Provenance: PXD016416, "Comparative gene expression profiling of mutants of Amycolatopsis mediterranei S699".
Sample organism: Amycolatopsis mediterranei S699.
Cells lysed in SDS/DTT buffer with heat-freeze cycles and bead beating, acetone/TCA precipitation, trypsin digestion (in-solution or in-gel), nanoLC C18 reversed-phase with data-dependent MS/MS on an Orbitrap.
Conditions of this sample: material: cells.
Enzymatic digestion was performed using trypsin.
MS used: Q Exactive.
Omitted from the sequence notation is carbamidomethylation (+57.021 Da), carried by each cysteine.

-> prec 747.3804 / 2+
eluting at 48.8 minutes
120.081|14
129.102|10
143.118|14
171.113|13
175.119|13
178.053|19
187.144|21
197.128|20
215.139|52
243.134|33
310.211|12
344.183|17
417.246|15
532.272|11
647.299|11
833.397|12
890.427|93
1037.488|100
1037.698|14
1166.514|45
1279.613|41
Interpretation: ITLEFGSVDDLER
Match confidence: 0.99
PTMs: none
Molecular formula: C65H104N16O24
Calculated monoisotopic mass: 1492.7409 Da
Intensity explained: 80%
Backbone bonds with an ion: 8 of 12
Species: Amycolatopsis mediterranei
Precursor neutral mass: 1492.746 Da
Fragment assignments: immonium F (120.081) | y1 (175.119) | a2 (187.144) | b2-H2O (197.128) | b2 (215.139) | internal LE (243.134) | b3-H2O (310.211) | internal TLE (344.183) | y3 (417.246) | y4 (532.272) | y5 (647.299) | y7 (833.397) | y8 (890.427) | y9 (1037.488) | y11 (1279.613)